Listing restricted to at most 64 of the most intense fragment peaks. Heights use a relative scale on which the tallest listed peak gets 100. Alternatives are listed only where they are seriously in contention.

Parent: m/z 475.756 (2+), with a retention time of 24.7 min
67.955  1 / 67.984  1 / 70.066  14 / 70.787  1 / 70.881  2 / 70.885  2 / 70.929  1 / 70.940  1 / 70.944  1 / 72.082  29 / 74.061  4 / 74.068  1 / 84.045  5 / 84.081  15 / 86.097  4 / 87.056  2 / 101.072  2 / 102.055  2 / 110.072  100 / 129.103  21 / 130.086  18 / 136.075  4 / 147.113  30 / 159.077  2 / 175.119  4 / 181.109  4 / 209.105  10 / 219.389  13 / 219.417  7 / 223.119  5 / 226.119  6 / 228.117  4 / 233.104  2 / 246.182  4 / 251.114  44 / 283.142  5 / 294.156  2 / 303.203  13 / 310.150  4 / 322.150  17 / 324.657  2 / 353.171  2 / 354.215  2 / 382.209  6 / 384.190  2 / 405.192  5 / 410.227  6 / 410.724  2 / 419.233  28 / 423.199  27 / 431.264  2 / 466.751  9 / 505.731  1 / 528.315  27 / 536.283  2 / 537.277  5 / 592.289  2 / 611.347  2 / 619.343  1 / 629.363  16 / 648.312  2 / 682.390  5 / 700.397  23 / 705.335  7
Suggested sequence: (+42.01)-AHATPQGVK (confident)
Matched intensity: 89%
Bond coverage: 8 of 8
Taxon: Drosophila melanogaster
Measured neutral mass: 949.497 Da
Residues whose order the peaks leave open: none
Interpreted peaks:
imm. P	70.066
imm. V	72.082
imm. T	74.061
imm. Q-17	84.045
imm. K-17	84.081
imm. Q	101.072
imm. H	110.072
y1-18	129.103
y1-17	130.086
y1	147.113
int HA-28	181.109
int HA	209.105
a2	223.119
int PQ	226.119
b2-18	233.104
y2	246.182
b2	251.114
int PQG	283.142
a3	294.156
y3	303.203
int HAT	310.150
b3	322.150
b6^2	324.657
b7^2	353.171
int PQGV	382.209
int TPQG	384.190
b4-18	405.192
y8-18^2	410.227
y8-17^2	410.724
y8^2	419.233
b4	423.199
y4	431.264
precursor-18^2	466.751
y5	528.315
y6-18	611.347
y6	629.363
b6	648.312
y7-18	682.390
y7	700.397
b7	705.335

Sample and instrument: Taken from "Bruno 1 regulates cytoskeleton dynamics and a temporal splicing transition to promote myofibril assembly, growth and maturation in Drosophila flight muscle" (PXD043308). Sample organism: Drosophila melanogaster. Recorded for this sample: material: flight muscle. Digestion: trypsin. Data were collected with HCD fragmentation on Q Exactive HF.